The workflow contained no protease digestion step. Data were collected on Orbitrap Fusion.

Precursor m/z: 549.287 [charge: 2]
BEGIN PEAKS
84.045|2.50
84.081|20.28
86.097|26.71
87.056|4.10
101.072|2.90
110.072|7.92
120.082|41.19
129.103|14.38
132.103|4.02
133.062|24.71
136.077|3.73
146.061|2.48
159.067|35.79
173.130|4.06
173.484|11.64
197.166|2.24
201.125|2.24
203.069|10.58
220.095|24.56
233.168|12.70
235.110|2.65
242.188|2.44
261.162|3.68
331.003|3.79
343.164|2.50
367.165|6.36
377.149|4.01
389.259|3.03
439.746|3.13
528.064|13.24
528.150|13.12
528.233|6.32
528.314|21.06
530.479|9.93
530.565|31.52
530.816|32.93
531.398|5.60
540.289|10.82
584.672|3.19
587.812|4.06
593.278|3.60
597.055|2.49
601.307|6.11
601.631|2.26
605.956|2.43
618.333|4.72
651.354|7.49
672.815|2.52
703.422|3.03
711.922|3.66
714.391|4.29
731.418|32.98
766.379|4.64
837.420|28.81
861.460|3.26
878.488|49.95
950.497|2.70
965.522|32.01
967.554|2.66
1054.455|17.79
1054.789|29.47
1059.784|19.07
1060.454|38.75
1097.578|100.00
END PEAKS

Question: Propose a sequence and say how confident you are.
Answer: KLFDNIFSN
Assignment confidence: 0.99

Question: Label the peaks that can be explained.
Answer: 84.081 is imm(K-NH3), 86.097 is imm(L/I), 87.056 is imm(N), 120.082 is imm(F), 133.062 is y1, 203.069 is y2-NH3, 220.095 is y2, 242.188 is b2, 343.164 is int DNI, 367.165 is y3, 377.149 is int FDN, 389.259 is b3, 439.746 is b7++, 540.289 is precursor-H2O++, 601.307 is b5-NH3, 618.333 is b5, 703.422 is a6, 714.391 is b6-NH3, 731.418 is b6, 861.460 is b7-NH3, 878.488 is b7, 965.522 is b8, 1097.578 is precursor